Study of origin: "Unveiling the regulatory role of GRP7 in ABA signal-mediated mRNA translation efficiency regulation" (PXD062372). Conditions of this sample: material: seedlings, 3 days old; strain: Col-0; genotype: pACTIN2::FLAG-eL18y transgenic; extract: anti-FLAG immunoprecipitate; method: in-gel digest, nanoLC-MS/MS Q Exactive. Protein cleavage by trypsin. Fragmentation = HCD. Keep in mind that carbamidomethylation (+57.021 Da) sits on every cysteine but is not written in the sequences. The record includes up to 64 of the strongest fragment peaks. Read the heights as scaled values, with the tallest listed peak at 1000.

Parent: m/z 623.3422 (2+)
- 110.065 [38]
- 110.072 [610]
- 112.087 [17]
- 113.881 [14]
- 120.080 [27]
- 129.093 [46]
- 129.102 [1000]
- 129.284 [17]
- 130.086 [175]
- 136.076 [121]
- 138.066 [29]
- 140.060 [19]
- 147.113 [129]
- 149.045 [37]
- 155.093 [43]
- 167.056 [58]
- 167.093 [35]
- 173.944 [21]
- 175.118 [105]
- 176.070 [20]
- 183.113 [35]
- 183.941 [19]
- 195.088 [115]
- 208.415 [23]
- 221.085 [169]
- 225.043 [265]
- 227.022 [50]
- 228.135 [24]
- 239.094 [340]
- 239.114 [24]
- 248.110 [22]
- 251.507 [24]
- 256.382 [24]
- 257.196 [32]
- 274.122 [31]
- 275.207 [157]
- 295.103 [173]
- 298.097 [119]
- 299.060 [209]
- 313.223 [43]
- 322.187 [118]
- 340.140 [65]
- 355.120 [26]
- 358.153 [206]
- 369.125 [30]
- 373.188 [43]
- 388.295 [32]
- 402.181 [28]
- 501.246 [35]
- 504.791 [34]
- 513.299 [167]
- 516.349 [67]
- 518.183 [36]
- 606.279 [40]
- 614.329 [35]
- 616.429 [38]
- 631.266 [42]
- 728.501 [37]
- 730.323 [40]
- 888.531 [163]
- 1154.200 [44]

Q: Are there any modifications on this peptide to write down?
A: Negative.

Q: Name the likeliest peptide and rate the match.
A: YGHCLVAGLKK
Probability: 99%

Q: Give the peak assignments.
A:
110.072 immonium H
129.102 y1-H2O
130.086 y1-NH3
136.076 immonium Y
147.113 y1
228.135 internal-VAG
257.196 y2-H2O
275.207 y2
340.140 b3-H2O
355.120 internal-GHC
358.153 b3
373.188 internal-CLV
388.295 y3
504.791 y9-NH3^2+
513.299 y9^2+
516.349 y5
518.183 b4
631.266 b5
728.501 y7
888.531 y8

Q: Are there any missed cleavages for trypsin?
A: The enzyme failed to cut after K10, giving a count of 1.

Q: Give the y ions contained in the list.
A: y1, y2, y3, y5, y7, y8 and y9.

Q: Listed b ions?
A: b3, b4 and b5.

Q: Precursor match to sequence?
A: The error is -0.1 ppm relative to the theoretical m/z of 623.3423.